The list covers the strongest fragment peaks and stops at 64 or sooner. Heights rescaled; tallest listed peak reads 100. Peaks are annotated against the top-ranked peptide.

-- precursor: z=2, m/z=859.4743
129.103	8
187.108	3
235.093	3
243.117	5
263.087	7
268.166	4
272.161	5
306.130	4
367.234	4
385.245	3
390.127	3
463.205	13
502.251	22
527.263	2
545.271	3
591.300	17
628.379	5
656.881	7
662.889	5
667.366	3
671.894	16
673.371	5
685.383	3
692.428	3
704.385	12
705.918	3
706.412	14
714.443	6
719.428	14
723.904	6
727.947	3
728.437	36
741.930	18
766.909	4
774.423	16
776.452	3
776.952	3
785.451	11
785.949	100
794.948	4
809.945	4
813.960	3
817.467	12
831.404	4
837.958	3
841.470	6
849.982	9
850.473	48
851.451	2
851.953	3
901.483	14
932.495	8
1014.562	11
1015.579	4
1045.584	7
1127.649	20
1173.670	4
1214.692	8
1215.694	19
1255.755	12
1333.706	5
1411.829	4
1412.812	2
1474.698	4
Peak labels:
y2 263.087
b3 272.161
b4-H2O 367.234
b4 385.245
y4 463.205
b5-H2O 527.263
b5 545.271
y5 591.300
b11++ 628.379
b12-H2O++ 662.889
b12++ 671.894
b6 673.371
y6 704.385
b13-H2O++ 719.428
y12++ 723.904
b13++ 728.437
y13++ 774.423
b14-H2O++ 776.952
b14++ 785.949
y14++ 809.945
y7 817.467
p-H2O++ 850.473
b8 901.483
y8 932.495
b9 1014.562
y9 1045.584
b10 1127.649
y10 1173.670
b11 1255.755
y11 1333.706
Peptide: VATLC[Carbamidomethyl]KLDILKSLDE
Confidence: firm
Formula: C75H132N18O25S; Theoretical neutral mass: 1716.9332 Da; Intensity explained: 67%; Bond coverage: 14 of 14; Observed mass: 1716.934 Da; Order taken from the database: none

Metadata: The spectra were recorded with HCD fragmentation. Source: synthetic peptides.